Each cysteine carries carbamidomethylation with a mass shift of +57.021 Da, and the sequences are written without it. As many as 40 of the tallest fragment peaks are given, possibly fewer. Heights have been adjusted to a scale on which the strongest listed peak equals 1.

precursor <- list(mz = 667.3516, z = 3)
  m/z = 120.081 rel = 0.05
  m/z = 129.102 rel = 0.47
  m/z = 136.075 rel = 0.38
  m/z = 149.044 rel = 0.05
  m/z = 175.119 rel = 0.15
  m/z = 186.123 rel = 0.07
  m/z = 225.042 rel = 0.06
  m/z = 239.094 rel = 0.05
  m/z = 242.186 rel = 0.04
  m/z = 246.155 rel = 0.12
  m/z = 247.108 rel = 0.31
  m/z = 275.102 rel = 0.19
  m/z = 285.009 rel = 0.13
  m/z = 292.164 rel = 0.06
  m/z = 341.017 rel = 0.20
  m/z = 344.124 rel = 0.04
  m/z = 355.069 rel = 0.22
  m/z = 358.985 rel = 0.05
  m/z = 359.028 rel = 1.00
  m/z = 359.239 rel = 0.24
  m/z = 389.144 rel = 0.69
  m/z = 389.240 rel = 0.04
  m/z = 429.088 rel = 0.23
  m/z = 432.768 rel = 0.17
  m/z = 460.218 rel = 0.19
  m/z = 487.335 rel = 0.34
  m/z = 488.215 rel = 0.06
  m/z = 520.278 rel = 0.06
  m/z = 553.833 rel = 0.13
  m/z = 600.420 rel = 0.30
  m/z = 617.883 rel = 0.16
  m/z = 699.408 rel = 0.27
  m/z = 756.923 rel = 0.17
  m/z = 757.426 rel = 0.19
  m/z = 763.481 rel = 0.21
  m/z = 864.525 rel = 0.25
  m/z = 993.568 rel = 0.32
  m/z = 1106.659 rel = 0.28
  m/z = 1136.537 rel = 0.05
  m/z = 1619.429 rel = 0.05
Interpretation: [Gln->pyro-Glu]-QYNVDYKLETYLKIAR [99%]
PTMs: cyclisation to pyroglutamate on the N-terminus
Molecular formula: C93H142N22O27
Calculated monoisotopic mass: 1999.0415 Da
Bonds covered: 14 of 15
Taxon: Homo sapiens
Observed mass: 1999.033 Da
Peak labels: Imm-Y = 136.075, y1+ = 175.119, internal KL = 242.186, y2+ = 246.155, a2+ = 247.108, b2+ = 275.102, internal YK = 292.164, y3+ = 359.239, b3+ = 389.144, y7++ = 432.768, a4+ = 460.218, y4+ = 487.335, b4+ = 488.215, internal DYKL = 520.278, y9++ = 553.833, y5+ = 600.420, y10++ = 617.883, y11++ = 699.408, y12++ = 756.923, y12++ isotope = 757.426, y6+ = 763.481, y7+ = 864.525, y8+ = 993.568, y9+ = 1106.659, b9+ = 1136.537

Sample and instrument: Species: Homo sapiens. The sample was digested using trypsin. Method used for fragmentation: HCD.